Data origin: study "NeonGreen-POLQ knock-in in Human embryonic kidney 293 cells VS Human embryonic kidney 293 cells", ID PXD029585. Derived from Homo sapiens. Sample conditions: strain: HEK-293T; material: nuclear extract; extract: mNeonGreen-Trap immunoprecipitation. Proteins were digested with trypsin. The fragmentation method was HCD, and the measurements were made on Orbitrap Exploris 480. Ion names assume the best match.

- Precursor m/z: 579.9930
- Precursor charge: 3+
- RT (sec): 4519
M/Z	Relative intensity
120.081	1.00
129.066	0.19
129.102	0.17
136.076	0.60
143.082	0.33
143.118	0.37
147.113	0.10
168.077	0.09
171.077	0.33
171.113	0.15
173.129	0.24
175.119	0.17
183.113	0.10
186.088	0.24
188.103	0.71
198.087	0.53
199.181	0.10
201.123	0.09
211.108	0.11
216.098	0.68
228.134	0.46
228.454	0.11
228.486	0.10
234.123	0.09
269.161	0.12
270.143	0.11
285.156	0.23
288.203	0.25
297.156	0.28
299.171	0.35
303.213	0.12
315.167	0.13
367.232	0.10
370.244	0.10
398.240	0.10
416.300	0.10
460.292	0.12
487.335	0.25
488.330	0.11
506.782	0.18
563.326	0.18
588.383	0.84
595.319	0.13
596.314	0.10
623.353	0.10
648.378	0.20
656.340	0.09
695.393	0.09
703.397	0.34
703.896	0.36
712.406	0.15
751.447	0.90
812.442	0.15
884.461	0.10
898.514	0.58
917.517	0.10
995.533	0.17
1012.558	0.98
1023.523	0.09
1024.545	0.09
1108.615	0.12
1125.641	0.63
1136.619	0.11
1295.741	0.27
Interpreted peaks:
120.081,immonium F
129.102,y1-H2O
136.076,immonium Y
143.118,int(GI-CO)
147.113,y1
171.113,int(GI)
173.129,int(TV-CO)
183.113,int(TV-H2O)
186.088,int(QG)
188.103,a2
198.087,b2-H2O
201.123,int(TV)
216.098,b2
228.134,int(VQ)
285.156,int(VQG)
297.156,b3-H2O
299.171,int(QGI)
303.213,y2
315.167,b3
398.240,int(VQGI)
416.300,y3
487.335,y4
506.782,y8^2
563.326,y9^2
588.383,y5
595.319,b6-H2O
648.378,y11^2
703.397,y12-H2O^2
703.896,y12-NH3^2
712.406,y12^2
751.447,y6
898.514,y7
995.533,y8-NH3
1012.558,y8
1108.615,y9-NH3
1125.641,y9
1295.741,y11
What it could be: {"NTVQGIINFYTALRK": "99%"}
Calculated mass: 1736.9574 Da; Bonds covered: 12 of 14; Organism: Homo sapiens; Order not shown by the fragments: N1-T2, G5-I6